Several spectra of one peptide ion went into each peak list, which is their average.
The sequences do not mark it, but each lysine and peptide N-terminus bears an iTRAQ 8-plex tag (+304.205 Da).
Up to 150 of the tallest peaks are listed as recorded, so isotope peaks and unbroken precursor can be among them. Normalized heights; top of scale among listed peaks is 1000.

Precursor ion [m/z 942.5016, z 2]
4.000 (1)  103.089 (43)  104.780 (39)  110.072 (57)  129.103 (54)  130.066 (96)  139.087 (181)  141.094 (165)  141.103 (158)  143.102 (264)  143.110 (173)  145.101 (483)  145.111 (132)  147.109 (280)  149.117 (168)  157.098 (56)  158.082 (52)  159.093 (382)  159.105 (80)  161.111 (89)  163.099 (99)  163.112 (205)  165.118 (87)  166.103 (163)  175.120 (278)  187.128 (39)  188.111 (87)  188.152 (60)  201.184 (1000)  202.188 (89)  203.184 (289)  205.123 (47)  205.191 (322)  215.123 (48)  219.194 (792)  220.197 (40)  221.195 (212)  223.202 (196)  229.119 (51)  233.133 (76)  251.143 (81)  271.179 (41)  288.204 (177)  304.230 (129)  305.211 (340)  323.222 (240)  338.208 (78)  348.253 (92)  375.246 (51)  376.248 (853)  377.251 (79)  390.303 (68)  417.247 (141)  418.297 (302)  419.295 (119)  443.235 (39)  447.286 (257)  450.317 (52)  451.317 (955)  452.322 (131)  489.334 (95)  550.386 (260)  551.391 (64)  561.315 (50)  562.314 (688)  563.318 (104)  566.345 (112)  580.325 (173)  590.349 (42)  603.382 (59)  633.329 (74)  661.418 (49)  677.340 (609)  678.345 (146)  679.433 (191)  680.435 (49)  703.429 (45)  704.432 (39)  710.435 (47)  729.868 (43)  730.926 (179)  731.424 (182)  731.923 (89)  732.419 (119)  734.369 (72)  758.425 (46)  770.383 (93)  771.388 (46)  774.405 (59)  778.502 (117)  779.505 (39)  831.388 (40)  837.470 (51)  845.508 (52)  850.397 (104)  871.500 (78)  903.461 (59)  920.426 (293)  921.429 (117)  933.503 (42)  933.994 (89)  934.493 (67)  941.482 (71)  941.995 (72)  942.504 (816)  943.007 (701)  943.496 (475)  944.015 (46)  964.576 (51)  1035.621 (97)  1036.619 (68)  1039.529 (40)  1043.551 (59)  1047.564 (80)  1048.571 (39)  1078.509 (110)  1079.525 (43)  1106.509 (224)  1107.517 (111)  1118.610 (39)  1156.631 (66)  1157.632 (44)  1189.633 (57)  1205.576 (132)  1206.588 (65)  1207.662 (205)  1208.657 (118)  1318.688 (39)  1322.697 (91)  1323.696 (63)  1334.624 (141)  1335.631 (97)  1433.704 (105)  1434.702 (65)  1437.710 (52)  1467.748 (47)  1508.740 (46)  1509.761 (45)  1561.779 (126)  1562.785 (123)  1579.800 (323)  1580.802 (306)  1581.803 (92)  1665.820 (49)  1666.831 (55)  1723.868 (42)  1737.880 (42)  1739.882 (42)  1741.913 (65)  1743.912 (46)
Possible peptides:
1) AADN[Deamidated]GDAWVEVK: 99%
Mods: deamidation on N4 | Theoretical neutral mass: 1882.9886 Da | Share of listed intensity explained: 46% | Cleavages seen: 11 of 11 | Source protein: Chaperone protein DnaK (dnaK, P0A6Y8) | Location: 95-106 | Protein's organism: Escherichia coli | Order not shown by the fragments: none
Fragment matches: 159.093 [imm(W)] | 305.211 [whole tag] | 348.253 [a1] | 376.248 [b1] | 377.251 [b1 M+1] | 419.295 [a2] | 447.286 [b2] | 451.317 [y1] | 452.322 [y1 M+1] | 550.386 [y2] | 551.391 [y2 M+1] | 562.314 [b3] | 563.318 [b3 M+1] | 661.418 [y3-H2O] | 677.340 [b4] | 678.345 [b4 M+1] | 679.433 [y3] | 680.435 [y3 M+1] | 734.369 [b5] | 778.502 [y4] | 779.505 [y4 M+1] | 831.388 [b6-H2O] | 920.426 [b7] | 921.429 [b7 M+1] | 933.503 [parent-H2O²⁺] | 933.994 [parent-NH3²⁺] | 934.493 [parent-NH3²⁺ M+1] | 942.504 [parent²⁺] | 943.007 [parent²⁺ M+1] | 943.496 [parent²⁺ M+2] | 964.576 [y5] | 1035.621 [y6] | 1036.619 [y6 M+1] | 1078.509 [a8] | 1079.525 [a8 M+1] | 1106.509 [b8] | 1107.517 [b8 M+1] | 1189.633 [y8-H2O] | 1205.576 [b9] | 1206.588 [b9 M+1] | 1207.662 [y8] | 1208.657 [y8 M+1] | 1322.697 [y9] | 1323.696 [y9 M+1] | 1334.624 [b10] | 1335.631 [b10 M+1] | 1433.704 [b11] | 1434.702 [b11 M+1] | 1437.710 [y10] | 1508.740 [y11] | 1509.761 [y11 M+1]

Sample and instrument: The sample under study is from Escherichia coli. Note that fragmentation was by HCD.